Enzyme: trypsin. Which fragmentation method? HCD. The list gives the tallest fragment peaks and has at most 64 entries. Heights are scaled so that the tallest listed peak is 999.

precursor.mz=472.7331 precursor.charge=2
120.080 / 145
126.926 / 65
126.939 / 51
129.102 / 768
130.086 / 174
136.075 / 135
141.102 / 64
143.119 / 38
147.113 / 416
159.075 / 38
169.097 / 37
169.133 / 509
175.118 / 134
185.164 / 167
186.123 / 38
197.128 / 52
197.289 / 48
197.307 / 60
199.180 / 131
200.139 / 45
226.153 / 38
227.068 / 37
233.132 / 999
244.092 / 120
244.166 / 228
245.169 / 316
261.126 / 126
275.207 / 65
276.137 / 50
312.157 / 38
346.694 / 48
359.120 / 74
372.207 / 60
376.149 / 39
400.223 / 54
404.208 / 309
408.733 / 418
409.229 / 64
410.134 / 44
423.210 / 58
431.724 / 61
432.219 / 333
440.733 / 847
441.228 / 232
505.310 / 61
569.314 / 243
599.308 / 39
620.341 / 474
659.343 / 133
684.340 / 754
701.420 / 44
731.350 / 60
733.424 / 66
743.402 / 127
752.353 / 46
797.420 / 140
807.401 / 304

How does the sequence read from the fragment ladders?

The precursor ion at m/z 472.7331 carries charge 2+, so its neutral mass is 943.452 Da.

y fragments, read from the C-terminus, starting with one water and one proton (19.018):
y1 147.113: +128.095 = K
y2 275.207: +128.094 = K
y4 569.314: +294.107 = perhaps F + M(+15.99), or M + Y (order unknown)
y5 684.340: +115.026 = D
y6 797.420: +113.080 = L/I
Mass difference, last y ion to MH+: 147.04 = M(+15.99)

b series | from N-terminus | start H+ (1.007):
b2 261.126: +260.119 = perhaps L/I + M(+15.99), or P + Y (order unknown)
b3 376.149: +115.023 = D

So far the sequence reads M[Oxidation]LD{294.107}KK, with masses in place of the unread parts. L stands for leucine or isoleucine, which have the same mass.

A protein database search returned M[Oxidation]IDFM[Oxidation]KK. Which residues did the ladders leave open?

FM[Oxidation] weighs 294.104, for the gap of 294.107.
Its calculated mass is 943.451 Da, and the precursor gives 943.452.

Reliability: high
Ion assignments: 120.08 -> imm F, 129.10 -> y1-H2O, 130.09 -> y1-NH3, 147.11 -> y1, 197.13 -> b2-CH4SO, 233.13 -> a2, 261.13 -> b2, 275.21 -> y2, 312.16 -> b3-CH4SO, 376.15 -> b3, 440.73 -> precursor-CH4SO++, 505.31 -> y4-CH4SO, 569.31 -> y4, 620.34 -> y5-CH4SO, 684.34 -> y5, 733.42 -> y6-CH4SO, 797.42 -> y6